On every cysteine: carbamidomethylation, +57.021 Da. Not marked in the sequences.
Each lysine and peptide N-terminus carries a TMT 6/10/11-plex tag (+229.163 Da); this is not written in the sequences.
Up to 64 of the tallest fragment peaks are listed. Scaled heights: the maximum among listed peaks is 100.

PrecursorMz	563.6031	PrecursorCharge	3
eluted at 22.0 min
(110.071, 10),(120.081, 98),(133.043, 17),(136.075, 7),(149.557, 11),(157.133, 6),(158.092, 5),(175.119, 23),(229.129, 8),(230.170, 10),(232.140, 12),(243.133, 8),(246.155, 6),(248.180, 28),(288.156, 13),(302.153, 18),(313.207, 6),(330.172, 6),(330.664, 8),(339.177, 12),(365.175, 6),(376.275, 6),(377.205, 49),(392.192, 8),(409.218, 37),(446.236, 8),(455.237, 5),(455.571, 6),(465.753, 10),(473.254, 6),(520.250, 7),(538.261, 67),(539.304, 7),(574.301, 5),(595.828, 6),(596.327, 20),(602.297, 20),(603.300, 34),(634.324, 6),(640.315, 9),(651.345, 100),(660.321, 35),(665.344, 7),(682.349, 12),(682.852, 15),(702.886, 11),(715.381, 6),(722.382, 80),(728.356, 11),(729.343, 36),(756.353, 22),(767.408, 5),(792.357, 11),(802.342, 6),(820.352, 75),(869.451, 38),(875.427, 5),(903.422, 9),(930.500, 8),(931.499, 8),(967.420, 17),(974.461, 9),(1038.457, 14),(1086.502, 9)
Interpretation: M[Oxidation]PEGCFALEYAR
Posterior probability: 99%
Modifications: oxidation on M1
Elemental formula: C71[13C]4H114N17[15N]O22S2
Monoisotopic mass: 1687.7901 Da
Precursor mass error: -1.6 ppm
Matched intensity: 71%
Organism: Chaetomium thermophilum
Assigned peaks: {"Imm-F": 120.081, "Imm-C(cam)": 133.043, "Imm-Y": 136.075, "y1-NH3": 158.092, "y1": 175.119, "y2-NH3": 229.129, "tag ion": 230.170, "internal-LE": 243.133, "y2": 246.155, "b1": 377.205, "y3-NH3": 392.192, "y3": 409.218, "y4-H2O": 520.250, "y4": 538.261, "b3-CH4SO": 539.304, "b4-CH4SO": 596.327, "b3": 603.300, "y5-NH3": 634.324, "y5": 651.345, "b4": 660.321, "y6": 722.382, "b5-CH4SO": 756.353, "a5": 792.357, "b5-H2O": 802.342, "b5": 820.352, "y7": 869.451, "b6-CH4SO": 903.422, "b6": 967.420, "b7-CH4SO": 974.461, "b7": 1038.457, "y9": 1086.502}

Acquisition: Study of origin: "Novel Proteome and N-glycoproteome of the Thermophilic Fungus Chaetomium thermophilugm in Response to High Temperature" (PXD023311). The analysed material came from Thermochaetoides thermophila. Sample conditions: strain: CGMCC 3.17990; material: mycelium; medium: CCM medium; time: 3 days growth; temperature: 30, 50 and 55 °C mixed in one TMT set; fraction: 15. Enzymatic digestion was performed using trypsin. Instrument = Q Exactive Plus; fragmentation = HCD.